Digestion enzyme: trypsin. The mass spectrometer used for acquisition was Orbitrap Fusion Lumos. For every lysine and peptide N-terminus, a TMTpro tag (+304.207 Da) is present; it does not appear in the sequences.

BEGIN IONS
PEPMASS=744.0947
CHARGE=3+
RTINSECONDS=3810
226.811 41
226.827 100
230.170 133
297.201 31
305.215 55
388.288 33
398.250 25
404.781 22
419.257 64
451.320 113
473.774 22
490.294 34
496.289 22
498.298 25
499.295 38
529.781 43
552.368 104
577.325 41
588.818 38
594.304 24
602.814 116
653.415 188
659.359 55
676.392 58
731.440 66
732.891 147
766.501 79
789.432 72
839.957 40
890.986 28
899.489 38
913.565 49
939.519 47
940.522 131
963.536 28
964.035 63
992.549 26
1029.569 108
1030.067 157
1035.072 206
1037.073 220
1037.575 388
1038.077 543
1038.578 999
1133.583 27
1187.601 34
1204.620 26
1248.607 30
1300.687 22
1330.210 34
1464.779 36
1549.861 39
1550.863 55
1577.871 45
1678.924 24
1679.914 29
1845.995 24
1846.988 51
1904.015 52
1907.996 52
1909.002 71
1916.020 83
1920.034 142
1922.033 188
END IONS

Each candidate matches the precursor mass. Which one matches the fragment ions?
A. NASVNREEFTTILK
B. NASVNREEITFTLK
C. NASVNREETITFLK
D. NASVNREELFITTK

Result: D, NASVNREELFITTK. Looking at matched b and y ions, we get 8 for A, 10 for B, 8 for C and 19 for D.

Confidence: 0.99
Peak annotations:
| m/z | ion |
|---|---|
| 305.215 | cleaved tag |
| 419.257 | b1 |
| 451.320 | y1 |
| 473.774 | b6(2+) |
| 490.294 | b2 |
| 529.781 | b7-NH3(2+) |
| 552.368 | y2 |
| 577.325 | b3 |
| 594.304 | b8-NH3(2+) |
| 602.814 | b8(2+) |
| 653.415 | y3 |
| 659.359 | b9(2+) |
| 676.392 | b4 |
| 732.891 | b10(2+) |
| 766.501 | y4 |
| 789.432 | b11(2+) |
| 839.957 | b12(2+) |
| 913.565 | y5 |
| 1187.601 | b8-NH3 |
| 1204.620 | b8 |
| 1300.687 | b9-NH3 |
| 1464.779 | b10 |
| 1549.861 | a11 |
| 1550.863 | a11+i |
| 1577.871 | b11 |
| 1678.924 | b12 |
| 1679.914 | b12+i |